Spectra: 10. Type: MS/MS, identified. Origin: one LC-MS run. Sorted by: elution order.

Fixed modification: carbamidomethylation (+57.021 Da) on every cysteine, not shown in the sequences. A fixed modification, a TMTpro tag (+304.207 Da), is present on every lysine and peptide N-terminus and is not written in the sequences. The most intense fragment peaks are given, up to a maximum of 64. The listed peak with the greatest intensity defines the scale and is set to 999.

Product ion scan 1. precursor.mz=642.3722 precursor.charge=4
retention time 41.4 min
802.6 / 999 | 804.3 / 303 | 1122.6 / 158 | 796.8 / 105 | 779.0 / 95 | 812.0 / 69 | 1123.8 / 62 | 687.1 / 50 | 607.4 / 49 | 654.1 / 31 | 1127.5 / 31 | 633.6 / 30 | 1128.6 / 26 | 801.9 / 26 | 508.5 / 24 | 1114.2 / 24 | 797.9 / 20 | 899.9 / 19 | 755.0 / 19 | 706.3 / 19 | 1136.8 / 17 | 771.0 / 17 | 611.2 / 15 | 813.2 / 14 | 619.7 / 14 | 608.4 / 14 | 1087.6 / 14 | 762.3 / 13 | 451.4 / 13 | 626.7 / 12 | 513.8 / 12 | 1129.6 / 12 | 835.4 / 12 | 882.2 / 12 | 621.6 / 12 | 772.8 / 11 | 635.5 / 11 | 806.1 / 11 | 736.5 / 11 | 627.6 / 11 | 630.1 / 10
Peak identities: 508.5 (y2) | 607.4 (y3) | 687.1 (b9+++) | 1127.5 (a4) | 608.4 (y3 M+1)
Candidates, best first: {"CKEEENKEVGK": "fairly high"}
Mods: only the fixed ones; Monoisotopic mass: 2565.4579 Da; Species: Mus musculus

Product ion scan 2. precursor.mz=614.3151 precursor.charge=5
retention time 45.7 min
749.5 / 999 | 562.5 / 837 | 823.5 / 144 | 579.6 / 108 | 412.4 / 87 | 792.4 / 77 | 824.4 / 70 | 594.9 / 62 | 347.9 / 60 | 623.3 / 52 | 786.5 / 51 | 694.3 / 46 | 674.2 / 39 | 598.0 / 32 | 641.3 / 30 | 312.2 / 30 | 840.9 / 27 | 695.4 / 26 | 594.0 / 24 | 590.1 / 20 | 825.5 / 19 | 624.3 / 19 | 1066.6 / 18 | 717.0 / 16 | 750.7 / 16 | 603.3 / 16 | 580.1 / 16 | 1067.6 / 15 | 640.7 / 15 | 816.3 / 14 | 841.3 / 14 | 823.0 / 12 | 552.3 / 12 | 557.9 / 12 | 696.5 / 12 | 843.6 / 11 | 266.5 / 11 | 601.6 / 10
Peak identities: 598.0 (y11+++) | 749.5 (y15+++) | 623.3 (b3) | 312.2 (b3++) | 694.3 (b4) | 823.5 (b5) | 412.4 (b5++) | 624.3 (b3 M+1) | 695.4 (b4 M+1) | 824.4 (b5 M+1)
Candidates, best first: {"SCAAEPEVEPEAHEGDGDKK": "fairly high"}
Mods: only the fixed ones; Monoisotopic mass: 3066.5386 Da; Species: Mus musculus

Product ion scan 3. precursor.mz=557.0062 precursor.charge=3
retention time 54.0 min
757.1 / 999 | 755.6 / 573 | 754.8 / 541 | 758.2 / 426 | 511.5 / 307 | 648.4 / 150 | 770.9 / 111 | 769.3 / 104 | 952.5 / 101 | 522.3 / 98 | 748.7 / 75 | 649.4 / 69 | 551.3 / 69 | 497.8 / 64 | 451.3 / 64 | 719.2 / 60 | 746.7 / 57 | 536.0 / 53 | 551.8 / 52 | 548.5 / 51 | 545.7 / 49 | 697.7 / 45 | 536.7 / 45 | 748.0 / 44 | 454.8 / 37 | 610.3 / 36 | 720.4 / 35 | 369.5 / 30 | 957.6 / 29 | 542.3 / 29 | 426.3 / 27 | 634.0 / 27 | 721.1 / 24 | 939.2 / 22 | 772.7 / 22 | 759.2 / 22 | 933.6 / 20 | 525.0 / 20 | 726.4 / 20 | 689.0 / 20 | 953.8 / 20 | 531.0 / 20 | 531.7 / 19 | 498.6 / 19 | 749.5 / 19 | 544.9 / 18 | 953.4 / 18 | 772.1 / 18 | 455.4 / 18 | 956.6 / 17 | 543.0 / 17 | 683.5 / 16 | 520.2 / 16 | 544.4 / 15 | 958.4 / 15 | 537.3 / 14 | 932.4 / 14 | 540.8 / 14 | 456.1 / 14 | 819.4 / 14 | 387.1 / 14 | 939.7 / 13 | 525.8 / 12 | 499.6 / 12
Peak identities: 648.4 (y5) | 511.5 (b4++) | 697.7 (b7++) | 649.4 (y5 M+1)
Candidates, best first: {"KNGIPFQTR": "fairly high"}
Mods: only the fixed ones; Monoisotopic mass: 1667.9968 Da; Species: Mus musculus

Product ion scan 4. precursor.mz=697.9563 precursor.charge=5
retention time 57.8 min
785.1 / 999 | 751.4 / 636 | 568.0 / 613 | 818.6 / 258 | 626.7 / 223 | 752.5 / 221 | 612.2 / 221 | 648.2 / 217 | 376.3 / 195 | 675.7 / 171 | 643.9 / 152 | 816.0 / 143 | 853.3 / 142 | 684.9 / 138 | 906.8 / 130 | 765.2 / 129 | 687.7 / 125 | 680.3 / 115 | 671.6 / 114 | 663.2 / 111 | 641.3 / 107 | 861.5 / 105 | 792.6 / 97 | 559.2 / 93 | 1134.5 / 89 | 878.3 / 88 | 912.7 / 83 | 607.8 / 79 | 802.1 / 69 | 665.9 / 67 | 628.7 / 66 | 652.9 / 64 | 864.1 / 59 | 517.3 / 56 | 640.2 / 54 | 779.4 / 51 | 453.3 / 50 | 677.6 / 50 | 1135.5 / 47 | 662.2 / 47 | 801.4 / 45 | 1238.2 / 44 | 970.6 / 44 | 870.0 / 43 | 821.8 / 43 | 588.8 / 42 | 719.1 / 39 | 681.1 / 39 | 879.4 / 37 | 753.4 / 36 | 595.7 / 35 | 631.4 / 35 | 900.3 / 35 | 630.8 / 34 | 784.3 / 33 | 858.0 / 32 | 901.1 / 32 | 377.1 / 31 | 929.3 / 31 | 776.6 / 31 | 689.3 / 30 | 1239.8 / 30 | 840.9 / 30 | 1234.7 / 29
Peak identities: 751.4 (y7) | 376.3 (y7++) | 970.6 (y15++) | 785.1 (y19+++) | 818.6 (y20+++) | 662.2 (b3) | 776.6 (b4) | 1134.5 (b7) | 568.0 (b7++) | 861.5 (y8-H2O or y21+++) | 752.5 (y7 M+1) | 1135.5 (b7 M+1)
Candidates, best first: {"EVENEQTPVSEPEEEKGSQPGPPVER": "fairly high"}
Mods: only the fixed ones; Monoisotopic mass: 3484.7455 Da; Species: Mus musculus

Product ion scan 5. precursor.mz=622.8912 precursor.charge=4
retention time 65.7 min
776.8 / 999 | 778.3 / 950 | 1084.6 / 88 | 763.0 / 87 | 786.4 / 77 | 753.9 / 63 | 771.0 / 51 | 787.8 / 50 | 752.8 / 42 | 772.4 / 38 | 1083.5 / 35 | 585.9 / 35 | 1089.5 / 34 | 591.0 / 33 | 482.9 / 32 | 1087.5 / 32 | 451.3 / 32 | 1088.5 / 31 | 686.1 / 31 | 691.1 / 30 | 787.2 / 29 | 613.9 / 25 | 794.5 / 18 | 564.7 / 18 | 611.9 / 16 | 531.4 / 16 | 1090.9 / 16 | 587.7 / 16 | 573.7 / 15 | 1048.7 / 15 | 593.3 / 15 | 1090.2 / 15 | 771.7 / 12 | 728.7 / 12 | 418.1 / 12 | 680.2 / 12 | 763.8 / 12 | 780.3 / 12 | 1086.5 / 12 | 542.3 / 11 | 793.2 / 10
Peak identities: 451.3 (y1) | 585.9 (y5++) | 686.1 (y7++) | 763.0 (y9++) | 482.9 (b5++)
Candidates, best first: {"LLYNRPGTVSSLKK": "fairly high"}
Mods: only the fixed ones; Monoisotopic mass: 2487.5359 Da; Species: Mus musculus

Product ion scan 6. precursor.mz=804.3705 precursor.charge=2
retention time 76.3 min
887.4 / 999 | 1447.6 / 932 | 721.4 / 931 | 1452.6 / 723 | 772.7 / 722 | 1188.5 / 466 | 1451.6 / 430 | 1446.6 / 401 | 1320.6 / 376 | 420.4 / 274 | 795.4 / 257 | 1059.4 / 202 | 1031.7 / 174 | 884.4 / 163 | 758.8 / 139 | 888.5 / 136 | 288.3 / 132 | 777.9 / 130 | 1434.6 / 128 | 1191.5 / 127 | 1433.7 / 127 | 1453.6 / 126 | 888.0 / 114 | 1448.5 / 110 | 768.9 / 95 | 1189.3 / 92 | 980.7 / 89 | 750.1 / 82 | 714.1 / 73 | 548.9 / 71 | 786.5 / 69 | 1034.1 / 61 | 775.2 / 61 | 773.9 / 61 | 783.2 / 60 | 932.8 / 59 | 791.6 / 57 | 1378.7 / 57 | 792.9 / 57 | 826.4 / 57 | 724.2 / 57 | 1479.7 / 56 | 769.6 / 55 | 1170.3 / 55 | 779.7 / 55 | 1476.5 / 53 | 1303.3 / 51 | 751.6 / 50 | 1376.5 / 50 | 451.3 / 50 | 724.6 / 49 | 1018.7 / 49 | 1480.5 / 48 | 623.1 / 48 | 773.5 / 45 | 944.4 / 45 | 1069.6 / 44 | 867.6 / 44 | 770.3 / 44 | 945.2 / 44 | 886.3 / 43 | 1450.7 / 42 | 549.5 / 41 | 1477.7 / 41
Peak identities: 288.3 (y2) | 887.4 (y6) | 1059.4 (y8) | 1188.5 (y9) | 420.4 (b1) | 549.5 (b2) | 721.4 (b4) | 884.4 (b5) | 1031.7 (b6) | 1191.5 (b7) | 1320.6 (b8) | 1433.7 (b9) | 795.4 (prec-H2O++) | 1189.3 (y9 M+1) | 1434.6 (b9 M+1)
Candidates, best first: {"DEGDYFCELR": "high"}
Mods: only the fixed ones; Monoisotopic mass: 1606.7258 Da; Species: Mus musculus

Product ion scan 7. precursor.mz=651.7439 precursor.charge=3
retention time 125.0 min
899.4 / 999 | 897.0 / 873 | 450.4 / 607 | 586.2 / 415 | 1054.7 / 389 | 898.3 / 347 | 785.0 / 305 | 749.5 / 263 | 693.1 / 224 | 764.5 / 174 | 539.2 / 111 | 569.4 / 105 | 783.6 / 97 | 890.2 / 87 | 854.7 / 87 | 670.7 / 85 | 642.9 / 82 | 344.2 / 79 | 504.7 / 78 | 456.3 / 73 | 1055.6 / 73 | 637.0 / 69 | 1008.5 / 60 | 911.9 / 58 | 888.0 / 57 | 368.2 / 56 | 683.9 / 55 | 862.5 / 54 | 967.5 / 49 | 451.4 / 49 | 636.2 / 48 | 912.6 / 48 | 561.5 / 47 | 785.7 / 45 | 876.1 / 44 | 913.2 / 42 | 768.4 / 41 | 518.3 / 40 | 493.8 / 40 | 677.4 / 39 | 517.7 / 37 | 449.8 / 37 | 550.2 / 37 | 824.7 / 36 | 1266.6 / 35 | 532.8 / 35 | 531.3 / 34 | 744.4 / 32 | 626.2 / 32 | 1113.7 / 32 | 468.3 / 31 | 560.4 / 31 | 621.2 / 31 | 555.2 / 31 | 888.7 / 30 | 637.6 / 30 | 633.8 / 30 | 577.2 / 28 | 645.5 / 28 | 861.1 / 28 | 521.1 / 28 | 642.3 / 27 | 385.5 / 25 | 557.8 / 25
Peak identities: 385.5 (y3) | 456.3 (y4) | 569.4 (y5) | 783.6 (y7) | 854.7 (y8) | 1054.7 (y10) | 531.3 (b2) | 899.4 (b5) | 450.4 (b5++) | 586.2 (b8++) | 693.1 (b10++) | 749.5 (b11++) | 785.0 (b12++) | 890.2 (b14++) | 670.7 (b3-NH3) | 1055.6 (y10 M+1)
Candidates, best first: {"LLRPDSLATLLAPLR": "high"}
Mods: only the fixed ones; Monoisotopic mass: 1952.2107 Da; Species: Mus musculus

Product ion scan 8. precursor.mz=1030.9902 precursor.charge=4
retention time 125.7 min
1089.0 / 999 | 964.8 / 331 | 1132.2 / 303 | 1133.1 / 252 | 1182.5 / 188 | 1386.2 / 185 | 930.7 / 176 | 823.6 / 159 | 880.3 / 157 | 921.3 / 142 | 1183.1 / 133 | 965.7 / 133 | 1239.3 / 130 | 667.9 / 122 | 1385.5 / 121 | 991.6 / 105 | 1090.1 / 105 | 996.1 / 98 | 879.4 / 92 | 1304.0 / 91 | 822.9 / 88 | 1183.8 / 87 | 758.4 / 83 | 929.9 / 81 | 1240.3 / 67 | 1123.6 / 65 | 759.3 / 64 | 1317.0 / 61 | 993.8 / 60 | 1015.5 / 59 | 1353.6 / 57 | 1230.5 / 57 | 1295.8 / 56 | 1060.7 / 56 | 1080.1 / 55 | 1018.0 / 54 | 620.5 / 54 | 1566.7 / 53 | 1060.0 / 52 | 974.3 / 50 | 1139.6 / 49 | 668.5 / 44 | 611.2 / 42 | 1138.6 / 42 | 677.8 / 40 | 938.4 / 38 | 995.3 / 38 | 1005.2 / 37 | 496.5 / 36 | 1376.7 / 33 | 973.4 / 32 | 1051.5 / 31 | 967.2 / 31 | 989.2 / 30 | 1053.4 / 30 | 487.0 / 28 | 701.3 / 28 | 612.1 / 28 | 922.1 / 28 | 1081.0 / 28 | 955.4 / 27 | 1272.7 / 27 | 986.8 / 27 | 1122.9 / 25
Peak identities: 930.7 (y8) | 1060.0 (y18++) | 1089.0 (y19++) | 1132.2 (y20++) | 1304.0 (y23++) | 1385.5 (y24++) | 991.6 (b7) | 1138.6 (b8) | 964.8 (b15-H2O++) | 822.9 (y14++ or b12++) | 1182.5 (y21++ or y31+++) | 1239.3 (y22++ or b20++)
Candidates, best first: {"SGQNNSVFTLYELTSGEDTEDEEFHGLDEATLLR": "fairly high"}
Mods: only the fixed ones; Monoisotopic mass: 4119.9357 Da; Species: Mus musculus

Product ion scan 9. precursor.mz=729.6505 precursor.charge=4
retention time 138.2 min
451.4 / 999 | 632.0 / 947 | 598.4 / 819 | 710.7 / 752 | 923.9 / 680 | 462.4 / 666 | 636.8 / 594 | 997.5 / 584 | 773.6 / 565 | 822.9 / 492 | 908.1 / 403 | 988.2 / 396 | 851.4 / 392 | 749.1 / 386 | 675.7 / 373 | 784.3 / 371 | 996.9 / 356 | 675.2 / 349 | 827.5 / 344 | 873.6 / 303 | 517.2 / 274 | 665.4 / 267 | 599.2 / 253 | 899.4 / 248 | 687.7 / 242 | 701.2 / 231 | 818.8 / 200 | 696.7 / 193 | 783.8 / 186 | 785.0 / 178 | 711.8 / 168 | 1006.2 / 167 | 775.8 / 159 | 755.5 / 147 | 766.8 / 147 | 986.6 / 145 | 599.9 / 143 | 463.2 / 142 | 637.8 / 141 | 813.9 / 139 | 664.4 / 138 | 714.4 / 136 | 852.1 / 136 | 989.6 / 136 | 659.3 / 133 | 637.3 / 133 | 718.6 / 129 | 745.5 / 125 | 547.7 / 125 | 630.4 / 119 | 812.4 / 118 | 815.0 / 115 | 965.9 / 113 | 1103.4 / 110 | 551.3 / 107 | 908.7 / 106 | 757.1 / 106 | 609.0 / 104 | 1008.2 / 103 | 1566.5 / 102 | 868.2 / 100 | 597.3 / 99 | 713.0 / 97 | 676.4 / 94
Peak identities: 451.4 (y1) | 598.4 (y2) | 462.4 (y5++) | 632.0 (y8++) | 675.7 (y9++) | 749.1 (y10++) | 822.9 (y11++) | 851.4 (y12++) | 908.1 (y13++) | 965.9 (y14++) | 517.2 (b2) | 630.4 (b3) | 745.5 (b4) | 873.6 (b5) | 986.6 (b6) | 710.7 (b10++) | 784.3 (b11++) | 827.5 (b12++) | 997.5 (b15++) | 1103.4 (b17++) | 988.2 (b15-H2O++) | 923.9 (b14-H2O++ or y5) | 599.2 (y2 M+1)
Candidates, best first: {"LVIDQIDNGFFSPNQPDLFK": "high"}
Mods: only the fixed ones; Monoisotopic mass: 2914.5726 Da; Species: Mus musculus

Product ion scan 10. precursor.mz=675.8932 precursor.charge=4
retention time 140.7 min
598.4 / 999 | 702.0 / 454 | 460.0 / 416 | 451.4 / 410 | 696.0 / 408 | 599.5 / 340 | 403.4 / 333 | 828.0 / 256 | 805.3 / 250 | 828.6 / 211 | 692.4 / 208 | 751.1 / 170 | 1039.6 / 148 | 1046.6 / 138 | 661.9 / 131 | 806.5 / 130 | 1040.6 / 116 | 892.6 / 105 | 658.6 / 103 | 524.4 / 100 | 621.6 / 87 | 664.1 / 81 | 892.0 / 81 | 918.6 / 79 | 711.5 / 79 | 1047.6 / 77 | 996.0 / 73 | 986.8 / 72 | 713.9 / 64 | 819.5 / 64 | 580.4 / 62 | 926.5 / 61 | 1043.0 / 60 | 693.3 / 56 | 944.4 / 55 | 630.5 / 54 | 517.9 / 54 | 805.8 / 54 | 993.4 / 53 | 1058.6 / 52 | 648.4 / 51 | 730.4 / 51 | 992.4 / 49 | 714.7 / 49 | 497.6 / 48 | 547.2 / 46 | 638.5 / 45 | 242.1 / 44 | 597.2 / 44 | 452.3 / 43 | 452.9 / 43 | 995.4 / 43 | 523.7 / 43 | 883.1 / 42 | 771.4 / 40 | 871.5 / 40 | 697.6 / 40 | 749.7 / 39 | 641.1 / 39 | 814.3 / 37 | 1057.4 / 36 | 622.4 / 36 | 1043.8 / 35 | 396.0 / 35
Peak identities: 451.4 (y1) | 598.4 (y2) | 711.5 (y3) | 828.0 (y12++) | 892.0 (y13++) | 692.4 (b4) | 403.4 (b5++) | 918.6 (b6) | 460.0 (b6++) | 1046.6 (b7) | 713.9 (b11++) | 749.7 (b12++) | 871.5 (b14++) | 580.4 (y2-H2O) | 452.3 (y1 M+1) | 599.5 (y2 M+1) | 693.3 (b4 M+1) | 1047.6 (b7 M+1)
Candidates, best first: {"TSQAILQPVLAAEDFTIFK": "high"}
Mods: only the fixed ones; Monoisotopic mass: 2699.5395 Da; Species: Mus musculus

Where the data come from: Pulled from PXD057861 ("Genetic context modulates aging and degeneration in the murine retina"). The sample was sourced from Mus musculus. Half retinas extracted in methanol:acetonitrile:water, protein pellets resolubilized, reduced, alkylated, trypsin digested, C18 cleaned, TMTpro 16-plex labelled with pooled carrier; nanoLC 180 min on Orbitrap Eclipse with FAIMS, SPS MS3 real-time search, positive mode. Conditions of this sample: material: retina; mixed conditions: nine mouse strains at 4, 12 and 18 months, both sexes, plus pooled carrier channel. The digest was prepared with trypsin. Fragmentation: CID; instrument: Orbitrap Eclipse. Fragment m/z values are accurate only to about 0.5.